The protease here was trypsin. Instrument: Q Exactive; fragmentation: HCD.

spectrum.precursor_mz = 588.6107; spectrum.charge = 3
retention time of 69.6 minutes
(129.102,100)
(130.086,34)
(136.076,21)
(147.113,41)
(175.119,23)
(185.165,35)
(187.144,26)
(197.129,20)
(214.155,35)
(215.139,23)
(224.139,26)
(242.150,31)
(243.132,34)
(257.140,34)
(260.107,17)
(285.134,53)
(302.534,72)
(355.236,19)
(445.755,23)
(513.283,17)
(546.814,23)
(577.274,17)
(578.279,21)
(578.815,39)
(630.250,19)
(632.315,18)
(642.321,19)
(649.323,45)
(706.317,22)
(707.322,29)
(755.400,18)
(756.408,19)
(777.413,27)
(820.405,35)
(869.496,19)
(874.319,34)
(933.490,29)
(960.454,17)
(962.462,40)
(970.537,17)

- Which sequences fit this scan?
  HFTDEEDLKMELEK (very high)

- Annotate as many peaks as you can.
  {"147.113": "y1 +K", "649.323": "y5", "777.413": "y6 +K", "445.755": "y7²⁺ +L", "632.315": "y10²⁺ +EED", "285.134": "b2 +HF", "630.250": "b5 +TDE", "874.319": "b7 +ED", "129.102": "y1-H2O", "130.086": "y1-NH3", "257.140": "a2"}

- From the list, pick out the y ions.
  y1, y5, y6, y7 and y10.

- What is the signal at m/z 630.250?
  The peak at m/z 630.250 comes from b5, that is, the first 5 residues (HFTDE), charge 1+.

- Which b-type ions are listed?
  b2, b5 and b7.